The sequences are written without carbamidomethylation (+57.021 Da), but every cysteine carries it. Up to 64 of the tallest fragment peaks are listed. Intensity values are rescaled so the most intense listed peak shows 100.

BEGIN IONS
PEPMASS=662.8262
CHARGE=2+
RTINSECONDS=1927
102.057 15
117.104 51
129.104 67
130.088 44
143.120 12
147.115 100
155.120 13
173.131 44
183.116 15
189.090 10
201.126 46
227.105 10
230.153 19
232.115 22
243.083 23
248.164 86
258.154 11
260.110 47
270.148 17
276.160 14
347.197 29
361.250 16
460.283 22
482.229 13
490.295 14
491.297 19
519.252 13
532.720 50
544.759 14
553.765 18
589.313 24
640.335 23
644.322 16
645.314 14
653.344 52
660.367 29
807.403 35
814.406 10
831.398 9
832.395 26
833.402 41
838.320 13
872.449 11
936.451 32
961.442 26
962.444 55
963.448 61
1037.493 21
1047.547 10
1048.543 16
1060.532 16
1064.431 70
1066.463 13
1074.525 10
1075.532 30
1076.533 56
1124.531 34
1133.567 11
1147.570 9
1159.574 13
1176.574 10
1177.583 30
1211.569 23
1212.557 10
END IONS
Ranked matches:
#1 LSSTEM[Oxidation]AELAEK [99%]
Mods: oxidation on M6
Formula: C54H93N13O23S
Monoisotopic mass: 1323.6228 Da
Precursor error: +11.4 ppm
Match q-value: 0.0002
Precursor neutral mass: 1323.638 Da
Stretches of unproven order: A7-E8
Peak identities: 102.057 is imm(E), 129.104 is y1-H2O, 130.088 is y1-NH3, 147.115 is y1, 173.131 is a2, 183.116 is b2-H2O, 201.126 is b2, 270.148 is b3-H2O, 276.160 is y2, 347.197 is y3, 460.283 is y4, 519.252 is y9^2, 553.765 is y10-H2O^2, 660.367 is y6, 807.403 is y7, 872.449 is y8-CH4SO, 936.451 is y8, 1037.493 is y9, 1060.532 is y10-CH4SO, 1124.531 is y10, 1147.570 is y11-CH4SO, 1211.569 is y11

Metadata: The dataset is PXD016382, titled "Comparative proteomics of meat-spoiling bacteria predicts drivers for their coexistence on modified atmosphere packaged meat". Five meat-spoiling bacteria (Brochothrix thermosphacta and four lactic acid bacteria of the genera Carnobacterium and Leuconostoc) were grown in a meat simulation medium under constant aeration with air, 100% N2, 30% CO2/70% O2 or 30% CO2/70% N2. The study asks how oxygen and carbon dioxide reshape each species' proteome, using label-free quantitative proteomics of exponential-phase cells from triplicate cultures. Recorded for this sample: material: bacterial cells; medium: meat simulation medium; time: exponential growth phase. Digest: trypsin. Instrument: Q Exactive HF-X; fragmentation: HCD.